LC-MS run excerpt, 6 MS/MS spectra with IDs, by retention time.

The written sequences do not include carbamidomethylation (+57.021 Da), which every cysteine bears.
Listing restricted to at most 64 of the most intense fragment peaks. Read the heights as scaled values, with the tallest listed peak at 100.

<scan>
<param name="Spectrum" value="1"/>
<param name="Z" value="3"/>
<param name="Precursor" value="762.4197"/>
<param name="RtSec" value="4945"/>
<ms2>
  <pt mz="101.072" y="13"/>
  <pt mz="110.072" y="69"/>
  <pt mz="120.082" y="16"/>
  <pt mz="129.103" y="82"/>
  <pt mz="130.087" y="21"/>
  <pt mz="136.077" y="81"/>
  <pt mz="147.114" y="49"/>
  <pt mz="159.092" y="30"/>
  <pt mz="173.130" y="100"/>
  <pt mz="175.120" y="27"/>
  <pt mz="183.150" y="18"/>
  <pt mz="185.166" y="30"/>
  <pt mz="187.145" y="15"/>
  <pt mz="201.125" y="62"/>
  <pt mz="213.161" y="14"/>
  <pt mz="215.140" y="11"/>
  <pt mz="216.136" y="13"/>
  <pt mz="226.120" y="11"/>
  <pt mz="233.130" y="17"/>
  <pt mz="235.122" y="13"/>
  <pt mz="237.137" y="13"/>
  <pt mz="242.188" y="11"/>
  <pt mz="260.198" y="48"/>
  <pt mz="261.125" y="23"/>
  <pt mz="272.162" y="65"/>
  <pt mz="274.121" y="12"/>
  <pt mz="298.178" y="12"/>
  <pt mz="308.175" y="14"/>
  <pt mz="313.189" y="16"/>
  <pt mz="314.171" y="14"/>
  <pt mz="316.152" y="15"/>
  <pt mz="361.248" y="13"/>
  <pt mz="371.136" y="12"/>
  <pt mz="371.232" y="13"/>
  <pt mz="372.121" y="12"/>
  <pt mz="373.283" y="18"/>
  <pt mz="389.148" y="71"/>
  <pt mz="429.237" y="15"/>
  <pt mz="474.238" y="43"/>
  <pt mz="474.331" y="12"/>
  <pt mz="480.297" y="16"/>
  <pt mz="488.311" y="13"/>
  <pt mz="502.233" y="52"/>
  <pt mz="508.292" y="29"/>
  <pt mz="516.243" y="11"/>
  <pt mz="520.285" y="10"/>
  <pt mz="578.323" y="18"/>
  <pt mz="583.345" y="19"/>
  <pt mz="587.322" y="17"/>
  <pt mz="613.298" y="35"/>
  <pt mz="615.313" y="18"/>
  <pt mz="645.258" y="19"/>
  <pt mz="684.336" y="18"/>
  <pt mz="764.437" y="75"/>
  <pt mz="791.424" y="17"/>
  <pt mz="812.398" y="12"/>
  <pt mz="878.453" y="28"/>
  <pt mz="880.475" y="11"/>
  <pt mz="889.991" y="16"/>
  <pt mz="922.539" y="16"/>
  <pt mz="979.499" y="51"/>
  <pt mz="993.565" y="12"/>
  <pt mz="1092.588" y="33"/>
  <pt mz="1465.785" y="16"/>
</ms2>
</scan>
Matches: {"SIAVHPSKPYILTSSDDLTIK": 0.99}
Peak assignments:
* 147.114 = y1+
* 260.198 = y2+
* 361.248 = y3+
* 474.331 = y4+
* 791.424 = y7+
* 878.453 = y8+
* 979.499 = y9+
* 1092.588 = y10+
* 1465.785 = y13+
* 201.125 = b2+
* 272.162 = b3+
* 371.232 = b4+
* 508.292 = b5+
* 129.103 = y1-H2O+
* 130.087 = y1-NH3+
* 242.188 = y2-H2O+
* 880.475 = y16-H2O++
* 173.130 = a2+
* 480.297 = a5+
* 187.145 = LT-CO internal
* 215.140 = LT internal
* 216.136 = SK internal
* 233.130 = PY-CO internal
* 235.122 = HP internal
* 237.137 = VH internal
* 261.125 = PY internal
* 308.175 = AVH internal
* 313.189 = PSK internal
* 110.072 = immonium H
* 136.077 = immonium Y

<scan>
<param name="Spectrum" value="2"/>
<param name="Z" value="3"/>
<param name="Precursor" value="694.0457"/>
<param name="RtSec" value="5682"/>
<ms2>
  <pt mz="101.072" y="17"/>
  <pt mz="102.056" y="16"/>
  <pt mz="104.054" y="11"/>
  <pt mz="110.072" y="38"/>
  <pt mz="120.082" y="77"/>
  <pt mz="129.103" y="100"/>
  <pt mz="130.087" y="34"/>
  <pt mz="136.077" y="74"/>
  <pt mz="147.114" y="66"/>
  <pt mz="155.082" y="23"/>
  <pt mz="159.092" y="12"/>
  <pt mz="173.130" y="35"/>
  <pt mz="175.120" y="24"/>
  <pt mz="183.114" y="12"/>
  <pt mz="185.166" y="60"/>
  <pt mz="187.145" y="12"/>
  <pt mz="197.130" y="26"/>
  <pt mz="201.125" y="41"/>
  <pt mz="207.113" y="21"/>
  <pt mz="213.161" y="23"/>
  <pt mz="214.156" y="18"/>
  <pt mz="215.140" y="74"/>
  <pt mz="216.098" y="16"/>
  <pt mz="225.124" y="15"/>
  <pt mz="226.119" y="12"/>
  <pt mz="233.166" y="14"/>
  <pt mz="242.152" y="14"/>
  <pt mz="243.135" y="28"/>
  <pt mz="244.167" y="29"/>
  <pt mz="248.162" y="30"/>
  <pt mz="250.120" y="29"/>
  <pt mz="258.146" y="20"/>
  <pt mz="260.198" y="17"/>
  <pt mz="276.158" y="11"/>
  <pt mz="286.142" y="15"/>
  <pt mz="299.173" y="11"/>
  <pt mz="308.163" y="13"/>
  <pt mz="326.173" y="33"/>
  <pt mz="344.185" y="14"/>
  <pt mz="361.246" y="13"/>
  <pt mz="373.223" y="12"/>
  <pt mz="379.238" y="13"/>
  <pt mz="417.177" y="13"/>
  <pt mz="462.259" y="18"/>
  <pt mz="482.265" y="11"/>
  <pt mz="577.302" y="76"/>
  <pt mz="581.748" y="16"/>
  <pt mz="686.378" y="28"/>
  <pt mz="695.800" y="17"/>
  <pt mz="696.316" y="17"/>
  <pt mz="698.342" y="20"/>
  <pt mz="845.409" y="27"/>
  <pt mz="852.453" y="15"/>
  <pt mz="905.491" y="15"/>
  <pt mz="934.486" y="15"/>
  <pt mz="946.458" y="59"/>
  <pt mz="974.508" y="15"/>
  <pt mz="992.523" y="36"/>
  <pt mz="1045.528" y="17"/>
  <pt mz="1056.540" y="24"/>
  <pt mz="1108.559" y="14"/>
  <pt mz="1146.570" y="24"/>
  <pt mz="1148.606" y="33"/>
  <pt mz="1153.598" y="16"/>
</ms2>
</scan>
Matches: {"VLSYKPHQFYEILSVEK": 0.90}
Peak assignments:
* 147.114 = y1+
* 276.158 = y2+
* 462.259 = y4+
* 934.486 = y15++
* 213.161 = b2+
* 129.103 = y1-H2O+
* 130.087 = y1-NH3+
* 258.146 = y2-H2O+
* 185.166 = a2+
* 101.072 = immonium Q
* 102.056 = immonium E
* 110.072 = immonium H
* 120.082 = immonium F
* 136.077 = immonium Y
Further peaks fit a co-eluting peptide: ELTVTFTDAYTK, charge 2, m/z 694.86; its peaks: b2+ 243.135, y2+ 248.162, b3+ 344.185, y4+ 482.265, y6+ 698.342, y7+ 845.409, y8+ 946.458, y9+ 1045.528, y10+ 1146.570

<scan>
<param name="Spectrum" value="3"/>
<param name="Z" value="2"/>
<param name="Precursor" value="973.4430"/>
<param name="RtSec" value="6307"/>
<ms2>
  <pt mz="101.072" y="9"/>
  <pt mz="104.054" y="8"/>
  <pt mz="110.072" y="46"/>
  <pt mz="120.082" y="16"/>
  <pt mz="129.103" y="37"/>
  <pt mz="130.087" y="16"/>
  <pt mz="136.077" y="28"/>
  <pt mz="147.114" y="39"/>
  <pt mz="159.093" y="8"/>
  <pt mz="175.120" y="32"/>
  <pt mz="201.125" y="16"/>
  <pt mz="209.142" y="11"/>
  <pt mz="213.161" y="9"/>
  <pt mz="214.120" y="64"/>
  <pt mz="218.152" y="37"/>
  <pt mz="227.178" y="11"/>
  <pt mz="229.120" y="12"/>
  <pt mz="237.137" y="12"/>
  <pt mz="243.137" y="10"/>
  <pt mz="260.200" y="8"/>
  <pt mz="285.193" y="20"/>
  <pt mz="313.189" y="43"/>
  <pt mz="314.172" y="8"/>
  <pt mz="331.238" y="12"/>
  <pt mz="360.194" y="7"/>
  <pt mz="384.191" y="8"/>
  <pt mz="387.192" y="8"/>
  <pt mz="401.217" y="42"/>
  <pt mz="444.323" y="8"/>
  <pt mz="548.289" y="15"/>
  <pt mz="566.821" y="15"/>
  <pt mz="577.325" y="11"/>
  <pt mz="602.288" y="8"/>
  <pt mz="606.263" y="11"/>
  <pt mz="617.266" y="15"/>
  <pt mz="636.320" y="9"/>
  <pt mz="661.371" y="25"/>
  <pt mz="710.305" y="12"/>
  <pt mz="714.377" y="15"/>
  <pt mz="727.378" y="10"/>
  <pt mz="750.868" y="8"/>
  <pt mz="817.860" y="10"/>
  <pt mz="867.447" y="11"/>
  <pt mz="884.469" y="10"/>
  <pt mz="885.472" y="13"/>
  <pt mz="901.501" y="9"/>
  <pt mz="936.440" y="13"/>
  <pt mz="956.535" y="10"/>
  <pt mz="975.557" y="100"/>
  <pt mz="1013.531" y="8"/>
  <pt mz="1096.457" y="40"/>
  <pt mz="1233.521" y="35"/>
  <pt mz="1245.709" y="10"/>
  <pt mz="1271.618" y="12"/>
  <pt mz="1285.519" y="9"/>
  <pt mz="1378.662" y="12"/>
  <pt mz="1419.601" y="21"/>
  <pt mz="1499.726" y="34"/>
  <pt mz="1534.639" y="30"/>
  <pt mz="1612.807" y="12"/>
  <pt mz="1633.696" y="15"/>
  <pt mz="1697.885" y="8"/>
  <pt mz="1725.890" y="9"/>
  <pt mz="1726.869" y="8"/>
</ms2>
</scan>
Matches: {"GGVVVDWHCCDIFPER": 0.99}
Peak assignments:
* 175.120 = y1+
* 401.217 = y3+
* 548.289 = y4+
* 661.371 = y5+
* 936.440 = y7+
* 1096.457 = y8+
* 1233.521 = y9+
* 617.266 = y9++
* 1419.601 = y10+
* 710.305 = y10++
* 1534.639 = y11+
* 1633.696 = y12+
* 214.120 = b3+
* 313.189 = b4+
* 1285.519 = b11+
* 384.191 = y3-NH3+
* 285.193 = a4+
* 201.125 = DI-CO internal
* 229.120 = DI internal
* 314.172 = VVD internal
* 110.072 = immonium H
* 120.082 = immonium F
* 159.093 = immonium W

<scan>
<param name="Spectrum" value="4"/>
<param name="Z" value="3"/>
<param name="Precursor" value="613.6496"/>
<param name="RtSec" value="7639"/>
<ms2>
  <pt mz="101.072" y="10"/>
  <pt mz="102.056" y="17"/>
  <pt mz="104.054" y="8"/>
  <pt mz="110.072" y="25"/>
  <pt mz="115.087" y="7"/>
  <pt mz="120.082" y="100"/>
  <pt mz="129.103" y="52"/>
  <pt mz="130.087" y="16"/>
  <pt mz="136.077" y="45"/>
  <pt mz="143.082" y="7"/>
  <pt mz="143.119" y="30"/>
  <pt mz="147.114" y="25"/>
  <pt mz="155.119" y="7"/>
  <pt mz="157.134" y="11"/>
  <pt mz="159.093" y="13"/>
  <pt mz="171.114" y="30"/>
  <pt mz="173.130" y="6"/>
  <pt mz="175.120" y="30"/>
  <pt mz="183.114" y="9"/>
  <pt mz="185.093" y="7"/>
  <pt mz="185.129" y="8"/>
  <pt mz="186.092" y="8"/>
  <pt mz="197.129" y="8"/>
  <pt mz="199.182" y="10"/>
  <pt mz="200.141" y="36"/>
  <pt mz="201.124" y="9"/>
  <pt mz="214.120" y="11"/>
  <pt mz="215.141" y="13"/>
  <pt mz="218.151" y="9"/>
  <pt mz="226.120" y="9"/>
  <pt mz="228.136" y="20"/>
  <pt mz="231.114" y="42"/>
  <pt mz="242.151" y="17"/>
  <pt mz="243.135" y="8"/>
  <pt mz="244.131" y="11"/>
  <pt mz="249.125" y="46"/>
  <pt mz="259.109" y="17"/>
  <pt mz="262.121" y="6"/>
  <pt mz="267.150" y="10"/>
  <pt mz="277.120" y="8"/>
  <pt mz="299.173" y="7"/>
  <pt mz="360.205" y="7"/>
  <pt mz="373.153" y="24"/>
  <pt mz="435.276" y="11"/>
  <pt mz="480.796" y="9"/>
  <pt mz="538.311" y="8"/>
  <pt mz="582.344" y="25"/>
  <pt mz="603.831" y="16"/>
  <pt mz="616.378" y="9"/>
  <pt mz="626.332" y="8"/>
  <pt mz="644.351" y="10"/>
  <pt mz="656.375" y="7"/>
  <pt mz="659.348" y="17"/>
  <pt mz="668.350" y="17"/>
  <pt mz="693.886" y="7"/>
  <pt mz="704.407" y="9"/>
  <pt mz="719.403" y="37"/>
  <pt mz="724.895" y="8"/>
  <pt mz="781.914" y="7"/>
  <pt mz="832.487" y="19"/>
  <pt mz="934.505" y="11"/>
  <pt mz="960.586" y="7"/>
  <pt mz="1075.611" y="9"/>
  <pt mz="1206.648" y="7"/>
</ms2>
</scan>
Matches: {"EFNIEMDKLHFFLR": 0.99}
Peak assignments:
* 175.120 = y1+
* 435.276 = y3+
* 582.344 = y4+
* 719.403 = y5+
* 360.205 = y5++
* 832.487 = y6+
* 960.586 = y7+
* 480.796 = y7++
* 1075.611 = y8+
* 538.311 = y8++
* 1206.648 = y9+
* 603.831 = y9++
* 668.350 = y10++
* 724.895 = y11++
* 781.914 = y12++
* 277.120 = b2+
* 659.348 = y10-H2O++
* 259.109 = b2-H2O+
* 373.153 = b3-H2O+
* 102.056 = a1+
* 249.125 = a2+
* 200.141 = NI-CO internal
* 215.141 = IE-CO internal
* 228.136 = NI internal
* 243.135 = IE internal
* 244.131 = DK internal
* 262.121 = FN internal
* 104.054 = immonium M
* 110.072 = immonium H
* 120.082 = immonium F

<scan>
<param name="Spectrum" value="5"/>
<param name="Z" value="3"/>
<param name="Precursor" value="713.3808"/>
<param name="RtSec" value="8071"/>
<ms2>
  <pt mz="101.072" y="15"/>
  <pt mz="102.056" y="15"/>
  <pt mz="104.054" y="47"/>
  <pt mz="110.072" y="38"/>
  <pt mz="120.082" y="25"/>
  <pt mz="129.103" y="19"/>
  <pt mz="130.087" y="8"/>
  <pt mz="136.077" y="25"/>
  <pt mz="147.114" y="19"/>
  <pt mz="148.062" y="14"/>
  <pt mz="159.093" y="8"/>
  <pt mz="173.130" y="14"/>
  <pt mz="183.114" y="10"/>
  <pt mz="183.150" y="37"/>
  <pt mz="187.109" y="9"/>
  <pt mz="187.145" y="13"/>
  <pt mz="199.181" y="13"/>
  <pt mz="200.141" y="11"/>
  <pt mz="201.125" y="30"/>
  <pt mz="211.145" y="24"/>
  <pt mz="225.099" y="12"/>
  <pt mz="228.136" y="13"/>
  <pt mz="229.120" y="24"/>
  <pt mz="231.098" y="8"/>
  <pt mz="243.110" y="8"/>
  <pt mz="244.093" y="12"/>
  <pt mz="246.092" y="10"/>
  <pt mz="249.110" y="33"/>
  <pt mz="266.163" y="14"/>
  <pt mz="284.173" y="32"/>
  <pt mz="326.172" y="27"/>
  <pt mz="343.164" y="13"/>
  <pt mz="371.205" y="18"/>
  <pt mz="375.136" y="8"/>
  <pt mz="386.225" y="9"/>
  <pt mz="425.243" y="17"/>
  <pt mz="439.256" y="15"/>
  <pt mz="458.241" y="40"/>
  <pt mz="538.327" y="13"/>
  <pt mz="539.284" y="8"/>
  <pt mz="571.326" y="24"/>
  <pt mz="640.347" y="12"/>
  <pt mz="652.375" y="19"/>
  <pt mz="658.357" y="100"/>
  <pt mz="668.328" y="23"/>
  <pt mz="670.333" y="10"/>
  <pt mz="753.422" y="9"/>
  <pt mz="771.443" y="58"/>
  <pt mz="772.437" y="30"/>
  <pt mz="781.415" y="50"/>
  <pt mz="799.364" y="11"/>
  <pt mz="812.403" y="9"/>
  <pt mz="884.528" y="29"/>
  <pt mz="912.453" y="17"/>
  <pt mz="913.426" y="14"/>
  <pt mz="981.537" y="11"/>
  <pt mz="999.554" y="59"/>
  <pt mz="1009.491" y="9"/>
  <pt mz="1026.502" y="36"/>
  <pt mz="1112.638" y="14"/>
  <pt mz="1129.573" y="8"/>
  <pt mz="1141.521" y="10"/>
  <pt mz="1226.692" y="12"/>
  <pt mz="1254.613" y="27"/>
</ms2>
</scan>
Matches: {"IPIDVNEMNIDLLSISSHK": 0.95}
Peak assignments:
* 147.114 = y1+
* 284.173 = y2+
* 371.205 = y3+
* 458.241 = y4+
* 571.326 = y5+
* 658.357 = y6+
* 771.443 = y7+
* 386.225 = y7++
* 884.528 = y8+
* 999.554 = y9+
* 1112.638 = y10+
* 1226.692 = y11+
* 211.145 = b2+
* 439.256 = b4+
* 538.327 = b5+
* 652.375 = b6+
* 781.415 = b7+
* 912.453 = b8+
* 1026.502 = b9+
* 1254.613 = b11+
* 129.103 = y1-H2O+
* 130.087 = y1-NH3+
* 266.163 = y2-H2O+
* 640.347 = y6-H2O+
* 753.422 = y7-H2O+
* 981.537 = y9-H2O+
* 183.150 = a2+
* 173.130 = LS-CO internal
* 183.114 = LS-H2O internal
* 200.141 = NI-CO internal
* 201.125 = LS internal
* 225.099 = SH internal
* 228.136 = NI internal
* 229.120 = ID internal
* 244.093 = NE internal
* 246.092 = MN internal
* 326.172 = PID internal
* 343.164 = VNE internal
* 375.136 = NEM internal
* 425.243 = PIDV internal
* 539.284 = PIDVN internal
* 668.328 = PIDVNE internal
* 102.056 = immonium E
* 104.054 = immonium M
* 110.072 = immonium H

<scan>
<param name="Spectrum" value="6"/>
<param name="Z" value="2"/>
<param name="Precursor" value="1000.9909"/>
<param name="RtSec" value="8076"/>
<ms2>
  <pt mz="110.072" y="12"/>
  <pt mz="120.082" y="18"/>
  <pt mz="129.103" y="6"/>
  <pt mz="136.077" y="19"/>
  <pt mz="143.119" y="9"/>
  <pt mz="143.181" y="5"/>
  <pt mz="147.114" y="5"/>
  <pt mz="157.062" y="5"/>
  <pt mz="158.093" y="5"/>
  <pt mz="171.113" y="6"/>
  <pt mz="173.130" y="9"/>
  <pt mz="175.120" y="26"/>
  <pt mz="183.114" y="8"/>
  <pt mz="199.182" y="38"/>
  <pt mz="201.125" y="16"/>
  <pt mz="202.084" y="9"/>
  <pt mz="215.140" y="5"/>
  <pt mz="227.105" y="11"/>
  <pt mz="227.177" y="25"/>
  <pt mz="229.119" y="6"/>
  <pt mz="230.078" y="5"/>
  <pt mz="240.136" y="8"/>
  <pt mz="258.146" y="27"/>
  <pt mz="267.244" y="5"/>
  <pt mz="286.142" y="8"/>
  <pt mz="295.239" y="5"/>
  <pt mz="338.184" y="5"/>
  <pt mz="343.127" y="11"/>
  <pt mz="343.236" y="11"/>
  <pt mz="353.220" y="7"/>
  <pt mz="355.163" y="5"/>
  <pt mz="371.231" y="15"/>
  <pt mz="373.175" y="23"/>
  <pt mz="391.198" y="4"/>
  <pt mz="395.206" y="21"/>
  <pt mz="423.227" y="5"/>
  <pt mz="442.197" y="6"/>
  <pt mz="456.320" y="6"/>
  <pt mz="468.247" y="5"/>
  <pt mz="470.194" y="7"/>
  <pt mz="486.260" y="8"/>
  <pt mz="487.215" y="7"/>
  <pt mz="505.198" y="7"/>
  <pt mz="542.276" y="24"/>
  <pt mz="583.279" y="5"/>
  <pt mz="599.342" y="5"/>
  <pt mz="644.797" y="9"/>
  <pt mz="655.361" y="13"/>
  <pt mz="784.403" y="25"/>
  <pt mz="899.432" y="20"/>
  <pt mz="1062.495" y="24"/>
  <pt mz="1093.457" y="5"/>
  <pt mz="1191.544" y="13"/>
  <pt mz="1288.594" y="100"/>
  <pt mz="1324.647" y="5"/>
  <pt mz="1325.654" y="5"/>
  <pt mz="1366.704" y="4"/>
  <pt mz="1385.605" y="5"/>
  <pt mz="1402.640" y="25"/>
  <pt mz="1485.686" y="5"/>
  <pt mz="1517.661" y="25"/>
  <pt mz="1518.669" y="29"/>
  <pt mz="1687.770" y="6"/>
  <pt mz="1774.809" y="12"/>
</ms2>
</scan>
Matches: {"ILSGLDNPEYDEIFGYR": 0.99}
Peak assignments:
* 175.120 = y1+
* 338.184 = y2+
* 395.206 = y3+
* 542.276 = y4+
* 655.361 = y5+
* 784.403 = y6+
* 899.432 = y7+
* 1062.495 = y8+
* 1191.544 = y9+
* 1288.594 = y10+
* 644.797 = y10++
* 1402.640 = y11+
* 1517.661 = y12+
* 1687.770 = y14+
* 1774.809 = y15+
* 227.177 = b2+
* 371.231 = b4+
* 599.342 = b6+
* 158.093 = y1-NH3+
* 1385.605 = y11-NH3+
* 353.220 = b4-H2O+
* 199.182 = a2+
* 343.236 = a4+
* 143.119 = GL-CO internal
* 171.113 = GL internal
* 173.130 = LS-CO internal
* 183.114 = LS-H2O internal
* 201.125 = LS internal
* 202.084 = DN-CO internal
* 227.105 = PE internal
* 229.119 = LD internal
* 230.078 = DN internal
* 240.136 = LSG-H2O internal
* 258.146 = LSG internal
* 286.142 = GLD internal
* 373.175 = SGLD internal
* 505.198 = PEYD internal
* 120.082 = immonium F
* 136.077 = immonium Y
* 1518.669 = y12+ 13C

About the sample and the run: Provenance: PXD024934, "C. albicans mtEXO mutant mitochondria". The sample under study is from Candida albicans. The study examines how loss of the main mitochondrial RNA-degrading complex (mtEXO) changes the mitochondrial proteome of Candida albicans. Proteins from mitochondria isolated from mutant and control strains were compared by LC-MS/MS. Experimental condition: material: isolated mitochondria; extract: FASP trypsin digest. The peptides come from proteins digested with trypsin. Instrument and fragmentation method: LTQ Orbitrap Elite, HCD.